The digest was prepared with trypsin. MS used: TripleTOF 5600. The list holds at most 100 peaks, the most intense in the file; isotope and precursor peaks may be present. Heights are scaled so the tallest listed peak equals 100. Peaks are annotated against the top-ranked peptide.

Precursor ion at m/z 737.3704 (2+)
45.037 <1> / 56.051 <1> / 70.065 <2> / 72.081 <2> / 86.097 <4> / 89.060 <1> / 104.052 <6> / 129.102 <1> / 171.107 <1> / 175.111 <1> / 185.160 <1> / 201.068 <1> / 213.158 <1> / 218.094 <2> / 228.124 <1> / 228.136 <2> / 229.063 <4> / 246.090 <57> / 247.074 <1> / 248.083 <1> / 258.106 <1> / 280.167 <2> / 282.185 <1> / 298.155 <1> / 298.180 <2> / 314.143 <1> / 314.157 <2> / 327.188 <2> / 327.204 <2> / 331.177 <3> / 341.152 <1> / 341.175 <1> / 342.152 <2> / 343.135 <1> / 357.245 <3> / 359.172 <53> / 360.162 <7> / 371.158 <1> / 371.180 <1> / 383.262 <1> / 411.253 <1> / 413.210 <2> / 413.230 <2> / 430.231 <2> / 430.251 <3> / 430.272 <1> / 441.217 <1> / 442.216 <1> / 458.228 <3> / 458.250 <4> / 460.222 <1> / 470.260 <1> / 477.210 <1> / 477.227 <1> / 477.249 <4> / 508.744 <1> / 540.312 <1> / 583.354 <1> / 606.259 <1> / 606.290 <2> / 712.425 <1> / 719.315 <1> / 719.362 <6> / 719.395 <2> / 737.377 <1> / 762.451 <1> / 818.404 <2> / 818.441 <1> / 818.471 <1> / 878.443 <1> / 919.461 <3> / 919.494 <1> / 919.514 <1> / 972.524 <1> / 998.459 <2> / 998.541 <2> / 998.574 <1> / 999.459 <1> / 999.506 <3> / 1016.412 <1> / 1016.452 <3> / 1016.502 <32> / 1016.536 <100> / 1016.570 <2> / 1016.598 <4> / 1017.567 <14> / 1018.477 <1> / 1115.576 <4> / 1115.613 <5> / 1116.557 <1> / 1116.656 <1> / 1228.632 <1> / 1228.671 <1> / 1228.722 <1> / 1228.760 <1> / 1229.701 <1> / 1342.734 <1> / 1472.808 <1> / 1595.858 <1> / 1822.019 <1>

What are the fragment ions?
477.249 is y4 | 606.290 is y5 +E | 719.362 is y6 +I | 818.441 is y7 +V | 919.494 is y8 +T | 1016.536 is y9 +P | 1115.613 is y10 +V | 1228.671 is y11 +L | 1342.734 is y12 +N | 246.090 is b2 +MN | 359.172 is b3 +L | 458.250 is b4 +V | 460.222 is y4-17 | 998.541 is y9-18 | 999.506 is y9-17 | 229.063 is b2-17 | 341.152 is b3-18 | 342.152 is b3-17 | 441.217 is b4-17 | 218.094 is a2 | 331.177 is a3 | 430.251 is a4 | 213.158 is int. LV | 228.136 is int. NL | 258.106 is int. EQ | 280.167 is int. VPT-18 | 298.180 is int. VPT | 327.204 is int. NLV | 458.228 is int. IEQS | 470.260 is int. VIEQ | 540.312 is int. PTVIE | 70.065 is immonium P | 72.081 is immonium V | 86.097 is immonium L/I | 104.052 is immonium M

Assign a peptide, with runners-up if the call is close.
MNLVPTVIEQSSR, 99%

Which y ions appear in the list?
y4, y5, y6, y7, y8, y9, y10, y11 and y12.

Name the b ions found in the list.
b2, b3 and b4.

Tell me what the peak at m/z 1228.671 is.
For m/z 1228.671, the assignment is y11: the last 11 residues (LVPTVIEQSSR), charge 1+.

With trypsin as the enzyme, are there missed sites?
None were missed.